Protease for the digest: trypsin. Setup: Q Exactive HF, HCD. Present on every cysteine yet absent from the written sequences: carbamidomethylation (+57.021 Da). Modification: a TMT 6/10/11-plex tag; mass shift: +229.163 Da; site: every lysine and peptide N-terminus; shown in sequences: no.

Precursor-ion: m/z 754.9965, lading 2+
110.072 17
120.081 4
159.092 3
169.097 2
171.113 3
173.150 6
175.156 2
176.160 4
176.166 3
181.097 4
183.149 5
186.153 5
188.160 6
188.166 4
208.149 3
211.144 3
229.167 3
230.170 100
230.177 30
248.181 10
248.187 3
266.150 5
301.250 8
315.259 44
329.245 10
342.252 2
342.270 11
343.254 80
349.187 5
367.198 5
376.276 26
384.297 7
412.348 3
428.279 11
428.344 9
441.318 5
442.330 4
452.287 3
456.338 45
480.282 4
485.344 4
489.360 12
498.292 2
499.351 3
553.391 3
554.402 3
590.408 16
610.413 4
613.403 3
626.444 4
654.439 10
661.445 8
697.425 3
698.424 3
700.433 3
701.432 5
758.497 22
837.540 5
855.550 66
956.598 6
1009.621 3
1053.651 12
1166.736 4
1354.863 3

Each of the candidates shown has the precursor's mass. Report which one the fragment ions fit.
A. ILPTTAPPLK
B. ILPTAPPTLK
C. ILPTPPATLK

Candidate C: ILPTPPATLK. Tally of matched b and y ions: 11 for A, 12 for B and 14 for C.

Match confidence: 99%
Marked peaks:
  376.276 y1
  489.360 y2
  590.408 y3
  661.445 y4
  758.497 y5
  855.550 y6
  428.279 y6++
  956.598 y7
  1053.651 y8
  1166.736 y9
  343.254 b1
  456.338 b2
  553.391 b3
  654.439 b4
  837.540 y6-H2O
  315.259 a1
  428.344 a2
  626.444 a4
  169.097 internal-PA
  183.149 internal-LP-CO
  211.144 internal-LP
  266.150 internal-PPA
  367.198 internal-TPPA
  480.282 internal-PPATL
  230.170 cleaved tag